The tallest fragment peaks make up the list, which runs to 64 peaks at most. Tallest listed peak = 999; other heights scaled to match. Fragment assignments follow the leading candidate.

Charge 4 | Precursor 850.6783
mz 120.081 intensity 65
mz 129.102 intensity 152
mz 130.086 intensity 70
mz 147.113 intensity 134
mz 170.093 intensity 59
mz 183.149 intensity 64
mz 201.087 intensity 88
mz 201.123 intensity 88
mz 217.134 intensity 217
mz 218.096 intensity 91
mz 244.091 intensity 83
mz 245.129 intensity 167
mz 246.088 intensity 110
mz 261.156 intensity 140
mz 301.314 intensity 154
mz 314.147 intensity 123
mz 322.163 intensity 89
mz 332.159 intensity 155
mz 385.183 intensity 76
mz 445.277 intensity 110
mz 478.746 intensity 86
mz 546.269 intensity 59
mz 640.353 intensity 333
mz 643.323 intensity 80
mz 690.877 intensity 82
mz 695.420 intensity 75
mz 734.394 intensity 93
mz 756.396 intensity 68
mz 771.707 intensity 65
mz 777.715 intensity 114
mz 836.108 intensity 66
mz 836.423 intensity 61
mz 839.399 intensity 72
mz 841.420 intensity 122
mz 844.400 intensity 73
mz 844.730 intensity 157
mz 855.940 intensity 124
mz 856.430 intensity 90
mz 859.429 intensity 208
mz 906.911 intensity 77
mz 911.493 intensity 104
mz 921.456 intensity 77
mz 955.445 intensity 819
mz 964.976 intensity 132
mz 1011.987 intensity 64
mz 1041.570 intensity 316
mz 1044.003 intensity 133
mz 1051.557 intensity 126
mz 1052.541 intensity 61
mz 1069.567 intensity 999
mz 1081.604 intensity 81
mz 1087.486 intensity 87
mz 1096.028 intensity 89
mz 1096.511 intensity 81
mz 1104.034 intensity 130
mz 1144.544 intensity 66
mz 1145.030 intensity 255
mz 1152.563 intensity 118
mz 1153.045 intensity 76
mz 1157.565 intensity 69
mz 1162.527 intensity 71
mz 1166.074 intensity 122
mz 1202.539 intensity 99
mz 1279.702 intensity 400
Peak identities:
| m/z | ion |
|---|---|
| 147.113 | y1 +K |
| 445.277 | y4 +AQV |
| 695.420 | y6 +HI |
| 911.493 | y8 +TD |
| 1081.604 | y10 +GI |
| 1279.702 | y12 +PT |
| 640.353 | y12^2 |
| 690.877 | y13^2 +T |
| 734.394 | y14^2 +S |
| 855.940 | y16^2 +NE |
| 921.456 | y17^2 +M |
| 964.976 | y18^2 +S |
| 1044.003 | y20^2 +SA |
| 1166.074 | y22^2 +PF |
| 777.715 | y22^3 |
| 201.087 | b2 +EA |
| 859.429 | b7 |
| 478.746 | b8^2 +P |
| 1069.567 | b9 +I |
| 129.102 | y1-H2O |
| 130.086 | y1-NH3 |
| 1157.565 | y22-NH3^2 |
| 841.420 | b7-H2O |
| 1051.557 | b9-H2O |
| 1052.541 | b9-NH3 |
| 1041.570 | a9 |
| 217.134 | internal-PF-CO |
| 218.096 | internal-MN-CO |
| 244.091 | internal-NE |
| 245.129 | internal-PF |
| 246.088 | internal-MN |
| 332.159 | internal-PFS |
| 546.269 | internal-PRYE |
| 643.323 | internal-PRYEP |
| 120.081 | F immonium |
Leading candidate: EALPRYEPIPFSASMNESTPTGITDHIAQVK
Match probability: 99%
Alternatives: none
Mods: none | Formula: C150H235N39O49S | Calculated monoisotopic mass: 3398.6817 Da | Mass error: +0.7 ppm | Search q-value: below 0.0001 | Residues the ladder does not order: E1-A2, L3-E7, P10-F11, S12-A13, N16-E17, P20-T21, G22-I23, T24-D25, H26-I27, A28-V30

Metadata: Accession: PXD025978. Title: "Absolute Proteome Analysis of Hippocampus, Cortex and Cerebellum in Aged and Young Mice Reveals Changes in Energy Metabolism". Origin (species): Mus musculus. Sample conditions: strain: C57BL/10J; extract: SDS lysate, MED FASP LysC and trypsin digest. Proteins were digested with trypsin. Instrument used: Q Exactive HF. Fragmentation used: HCD.